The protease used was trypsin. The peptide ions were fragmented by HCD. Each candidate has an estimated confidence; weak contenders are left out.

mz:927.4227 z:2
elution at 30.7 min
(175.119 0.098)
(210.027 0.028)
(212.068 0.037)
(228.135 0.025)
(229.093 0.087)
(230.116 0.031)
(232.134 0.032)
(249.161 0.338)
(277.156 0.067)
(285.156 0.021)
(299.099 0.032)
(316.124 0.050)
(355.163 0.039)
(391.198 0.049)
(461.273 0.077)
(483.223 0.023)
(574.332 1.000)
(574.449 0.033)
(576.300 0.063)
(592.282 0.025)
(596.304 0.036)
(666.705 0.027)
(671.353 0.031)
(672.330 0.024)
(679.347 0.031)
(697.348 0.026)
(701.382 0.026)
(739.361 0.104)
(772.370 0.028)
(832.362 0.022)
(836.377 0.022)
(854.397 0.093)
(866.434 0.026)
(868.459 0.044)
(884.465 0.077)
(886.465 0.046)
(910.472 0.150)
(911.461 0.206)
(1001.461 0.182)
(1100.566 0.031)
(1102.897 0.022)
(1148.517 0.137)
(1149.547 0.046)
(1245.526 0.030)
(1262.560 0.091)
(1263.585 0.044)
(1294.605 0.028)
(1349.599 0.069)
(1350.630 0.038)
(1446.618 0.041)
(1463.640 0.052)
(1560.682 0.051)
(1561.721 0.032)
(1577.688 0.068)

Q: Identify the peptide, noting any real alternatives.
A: YINNSNFFDYDNTVK
Match confidence: 0.99

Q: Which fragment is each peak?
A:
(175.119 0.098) none
(210.027 0.028) none
(212.068 0.037) none
(228.135 0.025) none
(229.093 0.087) none
(230.116 0.031) none
(232.134 0.032) none
(249.161 0.338) a2
(277.156 0.067) b2
(285.156 0.021) none
(299.099 0.032) none
(316.124 0.050) internal-NNS
(355.163 0.039) none
(391.198 0.049) b3
(461.273 0.077) y4
(483.223 0.023) none
(574.332 1.000) none
(574.449 0.033) none
(576.300 0.063) y5
(592.282 0.025) b5
(596.304 0.036) none
(666.705 0.027) none
(671.353 0.031) none
(672.330 0.024) none
(679.347 0.031) none
(697.348 0.026) none
(701.382 0.026) none
(739.361 0.104) y6
(772.370 0.028) none
(832.362 0.022) none
(836.377 0.022) y7-H2O
(854.397 0.093) y7
(866.434 0.026) none
(868.459 0.044) none
(884.465 0.077) none
(886.465 0.046) none
(910.472 0.150) none
(911.461 0.206) none
(1001.461 0.182) y8
(1100.566 0.031) none
(1102.897 0.022) none
(1148.517 0.137) y9
(1149.547 0.046) none
(1245.526 0.030) y10-NH3
(1262.560 0.091) y10
(1263.585 0.044) none
(1294.605 0.028) none
(1349.599 0.069) y11
(1350.630 0.038) none
(1446.618 0.041) y12-NH3
(1463.640 0.052) y12
(1560.682 0.051) y13-NH3
(1561.721 0.032) none
(1577.688 0.068) y13

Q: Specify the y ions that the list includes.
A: y4, y5, y6, y7, y8, y9, y10, y11, y12 and y13.

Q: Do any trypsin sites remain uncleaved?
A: No.

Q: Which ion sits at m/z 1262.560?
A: The peak at m/z 1262.560 comes from y10, that is, the last 10 residues (NFFDYDNTVK), charge 1+.